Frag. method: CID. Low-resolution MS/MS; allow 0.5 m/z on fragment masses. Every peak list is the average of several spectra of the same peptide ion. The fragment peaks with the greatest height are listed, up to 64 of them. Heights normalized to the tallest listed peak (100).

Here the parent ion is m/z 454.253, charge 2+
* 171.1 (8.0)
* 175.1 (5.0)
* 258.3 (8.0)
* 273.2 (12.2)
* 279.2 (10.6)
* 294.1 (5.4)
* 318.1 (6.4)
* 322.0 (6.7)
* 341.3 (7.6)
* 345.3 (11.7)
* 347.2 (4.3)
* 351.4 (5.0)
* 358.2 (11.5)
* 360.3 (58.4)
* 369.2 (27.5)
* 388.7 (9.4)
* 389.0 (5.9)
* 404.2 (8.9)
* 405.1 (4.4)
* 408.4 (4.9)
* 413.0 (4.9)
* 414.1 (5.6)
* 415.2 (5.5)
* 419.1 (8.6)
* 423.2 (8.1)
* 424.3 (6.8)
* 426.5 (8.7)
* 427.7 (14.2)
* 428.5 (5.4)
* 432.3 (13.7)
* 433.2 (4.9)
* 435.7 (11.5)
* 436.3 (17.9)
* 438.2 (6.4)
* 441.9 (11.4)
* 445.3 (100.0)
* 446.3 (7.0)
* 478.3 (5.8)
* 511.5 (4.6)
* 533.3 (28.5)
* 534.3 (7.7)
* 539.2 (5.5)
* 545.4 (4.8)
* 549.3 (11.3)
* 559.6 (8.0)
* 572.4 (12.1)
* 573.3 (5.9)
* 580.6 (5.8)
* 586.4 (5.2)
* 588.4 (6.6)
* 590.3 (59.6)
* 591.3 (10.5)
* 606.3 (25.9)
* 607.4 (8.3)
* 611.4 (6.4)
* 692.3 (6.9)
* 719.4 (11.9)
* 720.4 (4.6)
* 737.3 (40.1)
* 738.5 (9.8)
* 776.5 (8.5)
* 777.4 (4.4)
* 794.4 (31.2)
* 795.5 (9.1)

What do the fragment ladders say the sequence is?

The precursor is at m/z 454.253, its charge is 2+, and its neutral mass is 906.491 Da.

y series, read from the C-terminus, beginning at water plus a proton (19.018):
y1 175.1: +156.1 = R
y3 345.3: +170.2 = a gap, perhaps A + V, or G + L/I
y4 432.3: +87.0 = S
y5 533.3: +101.0 = T
y6 590.3: +57.0 = G
y7 737.3: +147.0 = F
y8 794.4: +57.1 = G
Mass difference, last y ion to MH+: 113.1 = L/I

b ladder as read from the N-terminus, with a proton (1.007) as the base:
b2 171.1: +170.1 = a gap, perhaps A + V, or G + L/I
b3 318.1: +147.0 = F

These steps get as far as LGFGTS[170.2]R, leaving the gaps open. Leu and Ile weigh the same, so both are written L.

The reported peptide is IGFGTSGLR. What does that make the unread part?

170.2 = GL (calculated 170.106)
The whole peptide comes to 906.492 Da, against 906.491 measured.

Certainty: confident
Fragment ions:
445.3 → precursor-H2O++
590.3 → y6
360.3 → y7-H2O++
737.3 → y7
794.4 → y8
533.3 → y5
369.2 → y7++
432.3 → y4
719.4 → y7-H2O
345.3 → y3
591.3 → y6 isotope
795.5 → y8 isotope
171.1 → b2
534.3 → y5 isotope
318.1 → b3
175.1 → y1
433.2 → y4 isotope
347.2 → a4